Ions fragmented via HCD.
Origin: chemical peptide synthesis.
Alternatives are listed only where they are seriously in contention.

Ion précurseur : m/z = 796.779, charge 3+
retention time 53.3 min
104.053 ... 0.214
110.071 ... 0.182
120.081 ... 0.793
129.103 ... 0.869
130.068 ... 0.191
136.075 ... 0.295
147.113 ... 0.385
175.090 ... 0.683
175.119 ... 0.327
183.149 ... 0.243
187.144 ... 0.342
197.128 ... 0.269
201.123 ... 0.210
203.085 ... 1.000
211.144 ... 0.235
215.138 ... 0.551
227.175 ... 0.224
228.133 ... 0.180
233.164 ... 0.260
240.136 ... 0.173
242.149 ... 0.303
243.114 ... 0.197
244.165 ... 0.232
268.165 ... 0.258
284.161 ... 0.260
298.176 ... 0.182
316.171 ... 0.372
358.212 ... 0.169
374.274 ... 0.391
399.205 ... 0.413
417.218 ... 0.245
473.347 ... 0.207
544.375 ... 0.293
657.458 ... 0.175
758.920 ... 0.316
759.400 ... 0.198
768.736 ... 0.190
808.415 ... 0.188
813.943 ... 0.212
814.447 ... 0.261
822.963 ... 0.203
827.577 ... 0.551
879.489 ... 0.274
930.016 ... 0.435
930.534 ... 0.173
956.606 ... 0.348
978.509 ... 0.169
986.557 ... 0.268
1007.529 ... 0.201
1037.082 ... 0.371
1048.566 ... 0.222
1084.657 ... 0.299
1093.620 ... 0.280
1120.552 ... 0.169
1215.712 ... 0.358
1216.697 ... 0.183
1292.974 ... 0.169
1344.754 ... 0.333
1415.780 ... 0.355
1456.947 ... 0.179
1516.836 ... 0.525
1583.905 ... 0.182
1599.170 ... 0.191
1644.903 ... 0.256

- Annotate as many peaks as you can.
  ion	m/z
immonium M	104.053
y1-H2O	129.103
y1	147.113
a2	175.090
internal IT-CO	187.144
internal IT-H2O	197.128
b2	203.085
internal IT	215.138
internal LL	227.175
internal LQ	242.149
b3	316.171
y3	374.274
b4-H2O	399.205
b4	417.218
y4	473.347
y5	544.375
y6	657.458
y14 2+	758.920
y15-H2O 2+	813.943
y15-NH3 2+	814.447
y15 2+	822.963
y8	827.577
y16 2+	879.489
y17 2+	930.016
y9	956.606
y18 2+	986.557
y19 2+	1037.082
y10	1084.657
y20 2+	1093.620
y11	1215.712
y12	1344.754
y13	1415.780
y14	1516.836
y15	1644.903

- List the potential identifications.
  * MAITLTLQTAEMQEGLLAVKVK 99%